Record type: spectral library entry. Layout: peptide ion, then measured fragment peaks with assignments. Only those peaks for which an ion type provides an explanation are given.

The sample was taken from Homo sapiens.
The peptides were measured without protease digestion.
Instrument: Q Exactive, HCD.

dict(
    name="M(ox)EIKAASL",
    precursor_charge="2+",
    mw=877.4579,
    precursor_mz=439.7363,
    peaks=[(86.10, 100, "imm(L/I)"), (132.10, 40, "y1"), (84.08, 27, "imm(K-NH3)"), (407.74, 26, "precursor-CH4SO^2+"), (219.13, 12, "y2"), (102.06, 12, "imm(E)"), (201.12, 11, "y2-H2O"), (84.04, 10, "imm(E-H2O)"), (747.37, 7, "b7"), (602.39, 6, "y6"), (489.31, 6, "y5"), (277.09, 6, "b2"), (213.09, 4, "b2-CH4SO"), (390.17, 4, "b3"), (249.09, 4, "a2"), (660.34, 4, "b6"), (683.37, 3, "b7-CH4SO")]
)
Match confidence: good, 95%